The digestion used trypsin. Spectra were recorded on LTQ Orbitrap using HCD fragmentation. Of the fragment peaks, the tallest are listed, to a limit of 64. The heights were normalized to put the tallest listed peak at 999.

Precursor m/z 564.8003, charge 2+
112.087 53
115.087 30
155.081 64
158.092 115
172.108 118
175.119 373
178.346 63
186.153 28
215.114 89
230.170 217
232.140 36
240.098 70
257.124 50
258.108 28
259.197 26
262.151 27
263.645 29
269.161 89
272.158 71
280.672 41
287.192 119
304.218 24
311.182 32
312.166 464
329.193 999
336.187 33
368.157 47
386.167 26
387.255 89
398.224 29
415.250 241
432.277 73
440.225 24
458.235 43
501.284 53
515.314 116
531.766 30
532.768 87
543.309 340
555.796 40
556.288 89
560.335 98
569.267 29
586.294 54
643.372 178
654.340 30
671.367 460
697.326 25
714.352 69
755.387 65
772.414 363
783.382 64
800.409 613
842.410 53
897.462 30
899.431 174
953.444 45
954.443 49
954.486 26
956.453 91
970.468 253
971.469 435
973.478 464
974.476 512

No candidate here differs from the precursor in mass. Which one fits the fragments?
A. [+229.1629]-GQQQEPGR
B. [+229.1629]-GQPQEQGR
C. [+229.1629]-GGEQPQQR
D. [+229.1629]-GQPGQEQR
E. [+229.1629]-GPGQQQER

A, that is, [+229.1629]-GQQQEPGR. How many b and y ions does each candidate match? 14 for A, 8 for B, 4 for C, 6 for D and 4 for E.

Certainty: 0.99
Fragment ions: imm R-NH3 = 112.087, int. PG = 155.081, y1-NH3 = 158.092, y1 = 175.119, y2-NH3 = 215.114, tag ion = 230.170, y2 = 232.140, int. QE-H2O = 240.098, int. QQ = 257.124, int. QE = 258.108, a1 = 259.197, b1 = 287.192, y3-H2O = 311.182, y3-NH3 = 312.166, y3 = 329.193, int. QQE-H2O = 368.157, int. QQE = 386.167, a2 = 387.255, b2-NH3 = 398.224, b2 = 415.250, y4-H2O = 440.225, y4 = 458.235, a3 = 515.314, b3 = 543.309, parent-H2O^2+ = 555.796, parent-NH3^2+ = 556.288, y5-NH3 = 569.267, y5 = 586.294, a4 = 643.372, b4-NH3 = 654.340, b4 = 671.367, y6-NH3 = 697.326, y6 = 714.352, a5 = 772.414, b5-NH3 = 783.382, b5 = 800.409, y7 = 842.410, b6 = 897.462, b7 = 954.486